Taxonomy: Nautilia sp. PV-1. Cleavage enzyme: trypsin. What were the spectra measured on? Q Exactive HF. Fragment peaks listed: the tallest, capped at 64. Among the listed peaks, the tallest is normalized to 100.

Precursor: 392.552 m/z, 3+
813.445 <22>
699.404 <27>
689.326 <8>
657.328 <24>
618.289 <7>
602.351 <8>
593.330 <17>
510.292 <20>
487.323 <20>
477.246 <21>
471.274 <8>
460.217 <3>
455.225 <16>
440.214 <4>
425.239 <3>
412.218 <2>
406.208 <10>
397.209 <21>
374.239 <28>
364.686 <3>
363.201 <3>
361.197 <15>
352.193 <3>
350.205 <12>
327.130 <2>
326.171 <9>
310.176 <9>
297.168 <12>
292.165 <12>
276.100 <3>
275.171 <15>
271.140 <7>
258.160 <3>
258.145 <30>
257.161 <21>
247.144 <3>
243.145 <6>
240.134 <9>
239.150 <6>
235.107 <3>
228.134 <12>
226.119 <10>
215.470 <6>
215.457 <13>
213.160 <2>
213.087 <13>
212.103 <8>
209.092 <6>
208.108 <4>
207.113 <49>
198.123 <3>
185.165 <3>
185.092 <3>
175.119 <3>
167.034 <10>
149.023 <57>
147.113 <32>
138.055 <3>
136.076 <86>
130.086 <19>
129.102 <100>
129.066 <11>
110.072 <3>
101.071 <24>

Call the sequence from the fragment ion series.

For precursor m/z 392.552 and charge 3+: neutral mass 1174.634 Da.

y ladder, read from the C-terminal end, beginning with water plus a proton (19.018):
y1 147.113: +128.095 = K
y2 275.171: +128.058 = Q
y3 374.239: +99.068 = V
y4 487.323: +113.084 = L/I
y5 602.351: +115.028 = D
y6 699.404: +97.053 = P
y7 813.445: +114.041 = N
Delta (MH+ - last y): 362.20 = unidentified residues

b series, N-terminal residue first, counted from a proton (1.007):
b2 235.107: +234.100 = a gap that may be A + Y, or F + S, or H + P (this step gives no order)
b3 363.201: +128.094 = K
b4 477.246: +114.045 = N
b6 689.326: +212.080 = a gap that may be D + P (this step gives no order)

Combined: [234.100]KNPDLVQK. These steps give only the mass of each gap. L stands for leucine or isoleucine, which have the same mass.

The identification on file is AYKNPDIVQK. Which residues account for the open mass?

234.100 = AY (calculated 234.100)
Whole peptide: calculated 1174.635 Da, measured 1174.634.

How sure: 0.99
Peak assignments:
ion	m/z
y1	147.113
y2	275.171
y3	374.239
y4	487.323
y5	602.351
y6	699.404
y6 2+	350.205
y7	813.445
y8 2+	471.274
b2	235.107
b3	363.201
b4	477.246
b6	689.326
y1-H2O	129.102
y1-NH3	130.086
y2-H2O	257.161
y2-NH3	258.145
b4-NH3	460.217
a2	207.113
PD-CO internal	185.092
IV-CO internal	185.165
NP internal	212.103
PD internal	213.087
IV internal	213.160
VQ internal	228.134
KN internal	243.145
YK internal	292.165
PDI internal	326.171
NPD internal	327.130
YKN internal	406.208
PDIV internal	425.239
NPDI internal	440.214
KNPD internal	455.225
imm. Q	101.071
imm. Y	136.076
Probably mixed in: GAM[Oxidation]LSYK, charge 2, m/z 393.20; its peaks: b2 129.066, b3 276.100, y2 310.176, y3 397.209, y4 510.292, y5 657.328